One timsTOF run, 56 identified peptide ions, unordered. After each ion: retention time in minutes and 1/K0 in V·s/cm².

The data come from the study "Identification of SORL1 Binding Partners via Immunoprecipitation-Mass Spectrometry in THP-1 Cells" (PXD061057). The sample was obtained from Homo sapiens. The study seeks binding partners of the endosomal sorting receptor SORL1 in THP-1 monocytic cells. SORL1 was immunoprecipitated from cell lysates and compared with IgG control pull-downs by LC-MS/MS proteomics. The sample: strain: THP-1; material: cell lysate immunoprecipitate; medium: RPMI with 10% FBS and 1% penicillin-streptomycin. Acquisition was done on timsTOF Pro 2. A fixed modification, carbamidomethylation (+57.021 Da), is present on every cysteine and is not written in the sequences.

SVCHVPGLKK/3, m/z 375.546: 13.8 min, 1/K0 0.670
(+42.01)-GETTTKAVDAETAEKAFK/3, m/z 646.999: 28.3 min, 1/K0 0.884
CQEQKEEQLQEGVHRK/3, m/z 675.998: 12.4 min, 1/K0 0.900
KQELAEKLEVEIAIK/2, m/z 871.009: 42.9 min, 1/K0 1.090
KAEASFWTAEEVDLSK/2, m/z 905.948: 46.3 min, 1/K0 1.095
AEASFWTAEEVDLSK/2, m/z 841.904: 53.4 min, 1/K0 1.078
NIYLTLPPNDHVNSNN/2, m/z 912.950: 45.9 min, 1/K0 1.074
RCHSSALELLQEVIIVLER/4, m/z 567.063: 68.8 min, 1/K0 0.857
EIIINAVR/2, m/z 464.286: 34.3 min, 1/K0 0.830
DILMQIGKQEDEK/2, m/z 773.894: 37.9 min, 1/K0 1.046
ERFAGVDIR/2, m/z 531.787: 29.7 min, 1/K0 0.837
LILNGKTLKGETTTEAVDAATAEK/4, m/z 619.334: 41.8 min, 1/K0 0.919
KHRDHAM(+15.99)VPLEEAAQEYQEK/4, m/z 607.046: 24.7 min, 1/K0 0.880
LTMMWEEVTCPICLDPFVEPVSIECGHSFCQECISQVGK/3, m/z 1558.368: 67.6 min, 1/K0 1.209
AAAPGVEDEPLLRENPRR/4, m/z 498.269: 30.9 min, 1/K0 0.802
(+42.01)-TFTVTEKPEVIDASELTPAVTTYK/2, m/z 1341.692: 62.8 min, 1/K0 1.352
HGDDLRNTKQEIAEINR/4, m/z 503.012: 24.5 min, 1/K0 0.811
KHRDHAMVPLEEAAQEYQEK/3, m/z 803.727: 29.3 min, 1/K0 0.933
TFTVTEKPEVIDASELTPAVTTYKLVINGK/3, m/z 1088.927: 62.2 min, 1/K0 1.257
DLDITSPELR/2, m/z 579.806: 44.0 min, 1/K0 0.863
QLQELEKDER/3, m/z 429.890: 17.6 min, 1/K0 0.777
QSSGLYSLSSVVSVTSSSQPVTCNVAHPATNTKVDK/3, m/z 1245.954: 49.5 min, 1/K0 1.174
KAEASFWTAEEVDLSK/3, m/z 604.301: 46.3 min, 1/K0 0.868
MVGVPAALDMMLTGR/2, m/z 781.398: 66.3 min, 1/K0 1.013
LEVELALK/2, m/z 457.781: 42.2 min, 1/K0 0.787
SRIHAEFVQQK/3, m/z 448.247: 15.8 min, 1/K0 0.795
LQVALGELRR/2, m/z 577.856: 34.4 min, 1/K0 0.910
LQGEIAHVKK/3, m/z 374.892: 11.7 min, 1/K0 0.708
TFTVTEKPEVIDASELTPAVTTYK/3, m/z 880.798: 54.1 min, 1/K0 1.112
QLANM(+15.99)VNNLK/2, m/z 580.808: 23.7 min, 1/K0 0.888
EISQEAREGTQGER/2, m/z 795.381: 14.0 min, 1/K0 1.015
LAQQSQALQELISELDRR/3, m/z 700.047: 62.5 min, 1/K0 0.960
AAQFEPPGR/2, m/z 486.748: 22.3 min, 1/K0 0.778
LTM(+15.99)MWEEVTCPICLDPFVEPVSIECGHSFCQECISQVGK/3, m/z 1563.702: 66.8 min, 1/K0 1.169
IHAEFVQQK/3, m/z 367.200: 18.3 min, 1/K0 0.690
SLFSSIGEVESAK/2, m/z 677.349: 48.9 min, 1/K0 0.956
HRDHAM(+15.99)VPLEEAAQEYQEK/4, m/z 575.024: 28.6 min, 1/K0 0.851
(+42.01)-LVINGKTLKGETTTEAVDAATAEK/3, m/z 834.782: 44.4 min, 1/K0 1.065
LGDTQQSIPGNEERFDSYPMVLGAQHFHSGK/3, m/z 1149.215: 47.1 min, 1/K0 1.216
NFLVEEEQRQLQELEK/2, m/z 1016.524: 52.3 min, 1/K0 1.188
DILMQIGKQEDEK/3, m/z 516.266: 37.8 min, 1/K0 0.767
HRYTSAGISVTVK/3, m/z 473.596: 21.3 min, 1/K0 0.765
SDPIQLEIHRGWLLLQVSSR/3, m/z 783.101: 63.4 min, 1/K0 0.951
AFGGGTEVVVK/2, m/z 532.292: 29.2 min, 1/K0 0.852
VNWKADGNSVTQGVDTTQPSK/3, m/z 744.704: 31.6 min, 1/K0 0.914
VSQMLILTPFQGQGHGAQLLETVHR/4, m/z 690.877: 57.3 min, 1/K0 0.910
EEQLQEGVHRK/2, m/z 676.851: 10.2 min, 1/K0 0.918
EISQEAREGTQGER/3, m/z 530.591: 14.0 min, 1/K0 0.808
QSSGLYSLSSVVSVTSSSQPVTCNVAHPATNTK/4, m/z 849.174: 52.4 min, 1/K0 1.056
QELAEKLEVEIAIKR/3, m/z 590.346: 43.3 min, 1/K0 0.858
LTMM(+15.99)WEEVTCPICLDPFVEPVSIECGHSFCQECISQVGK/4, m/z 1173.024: 66.8 min, 1/K0 1.050
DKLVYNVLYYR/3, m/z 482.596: 46.3 min, 1/K0 0.778
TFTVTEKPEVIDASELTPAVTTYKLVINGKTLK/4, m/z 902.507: 60.8 min, 1/K0 1.105
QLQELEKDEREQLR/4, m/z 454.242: 26.5 min, 1/K0 0.778
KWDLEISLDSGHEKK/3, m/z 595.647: 36.1 min, 1/K0 0.885
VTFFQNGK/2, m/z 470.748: 28.4 min, 1/K0 0.778